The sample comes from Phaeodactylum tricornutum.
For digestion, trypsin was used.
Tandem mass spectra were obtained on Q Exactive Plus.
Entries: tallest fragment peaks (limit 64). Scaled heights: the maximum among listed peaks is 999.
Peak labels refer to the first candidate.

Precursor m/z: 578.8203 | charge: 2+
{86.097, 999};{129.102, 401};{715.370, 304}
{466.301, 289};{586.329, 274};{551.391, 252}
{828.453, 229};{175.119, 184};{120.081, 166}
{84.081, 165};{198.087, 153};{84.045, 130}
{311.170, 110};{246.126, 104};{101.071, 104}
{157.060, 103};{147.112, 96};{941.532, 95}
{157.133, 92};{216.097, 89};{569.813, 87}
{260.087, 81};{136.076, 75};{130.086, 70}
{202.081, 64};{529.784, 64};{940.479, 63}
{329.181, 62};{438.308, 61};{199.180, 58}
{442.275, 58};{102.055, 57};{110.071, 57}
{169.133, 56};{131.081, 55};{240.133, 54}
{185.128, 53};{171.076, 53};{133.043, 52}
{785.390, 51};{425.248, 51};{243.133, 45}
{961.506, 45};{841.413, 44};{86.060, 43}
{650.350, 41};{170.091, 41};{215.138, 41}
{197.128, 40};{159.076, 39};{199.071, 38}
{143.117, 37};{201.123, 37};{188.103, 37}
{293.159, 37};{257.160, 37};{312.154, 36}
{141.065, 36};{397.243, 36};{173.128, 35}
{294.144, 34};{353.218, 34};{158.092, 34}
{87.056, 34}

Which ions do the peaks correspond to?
{"175.119": "y1 +R", "586.329": "y6", "828.453": "y8 +IE", "941.532": "y9 +I", "216.097": "b2 +QS", "329.181": "b3 +I", "158.092": "y1-17", "257.160": "y2-17", "198.087": "b2-18", "199.071": "b2-17", "311.170": "b3-18", "312.154": "b3-17", "101.071": "a1", "188.103": "a2", "569.813": "parent-18^2", "173.128": "int SI-28", "201.123": "int SI", "215.138": "int IE-28", "243.133": "int IE", "84.045": "E-18 immonium", "86.097": "L/I immonium", "102.055": "E immonium"}

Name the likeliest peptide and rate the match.
QSIIEGSPAVR [99%]

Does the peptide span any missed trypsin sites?
No.

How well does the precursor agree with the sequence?
Referenced to the computed m/z of 578.8197, the error is +1.1 ppm.

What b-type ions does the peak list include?
b2 and b3.